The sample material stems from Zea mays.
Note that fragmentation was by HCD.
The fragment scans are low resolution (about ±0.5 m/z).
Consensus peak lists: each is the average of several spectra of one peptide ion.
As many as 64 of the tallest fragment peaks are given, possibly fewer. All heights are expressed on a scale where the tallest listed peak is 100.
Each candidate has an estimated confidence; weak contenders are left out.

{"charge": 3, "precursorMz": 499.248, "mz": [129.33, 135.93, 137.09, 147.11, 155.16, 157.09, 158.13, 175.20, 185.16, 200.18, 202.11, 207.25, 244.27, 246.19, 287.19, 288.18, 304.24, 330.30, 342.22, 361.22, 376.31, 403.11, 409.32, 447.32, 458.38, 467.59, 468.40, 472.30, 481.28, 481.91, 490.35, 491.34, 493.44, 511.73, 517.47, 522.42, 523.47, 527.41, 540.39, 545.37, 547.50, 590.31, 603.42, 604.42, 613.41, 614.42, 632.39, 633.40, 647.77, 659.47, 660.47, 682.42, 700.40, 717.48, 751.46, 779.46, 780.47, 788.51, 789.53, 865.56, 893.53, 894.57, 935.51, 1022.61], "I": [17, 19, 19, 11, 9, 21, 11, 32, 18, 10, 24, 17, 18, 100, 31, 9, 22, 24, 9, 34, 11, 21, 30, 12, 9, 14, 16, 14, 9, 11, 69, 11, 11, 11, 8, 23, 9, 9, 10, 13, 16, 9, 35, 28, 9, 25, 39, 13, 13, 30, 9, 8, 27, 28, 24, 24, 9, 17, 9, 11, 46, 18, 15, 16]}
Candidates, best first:
1. FRPGSSFNIEDAR, confident
Monoisotopic mass: 1494.7215 Da; Residues the ladder does not order: F1-R2, P3-G4
Fragment assignments: y(1) +R 175.20; y(2) +A 246.19; y(3) +D 361.22; y(4) +E 490.35; y(5) +I 603.42; y(6) +N 717.48; b(2) +FR 304.24; b(4) +PG 458.38; b(5) +S 545.37; b(6) +S 632.39; b(7) +F 779.46; b(8) +N 893.53; b(8)²⁺ 447.32; y(4)-H2O 472.30; y(6)-NH3 700.40; b(2)-NH3 287.19; b(6)-H2O 614.42; prec-H2O³⁺ 493.44; y(4)+i 491.34; b(6)+i 633.40; b(7)+i 780.47; b(8)+i 894.57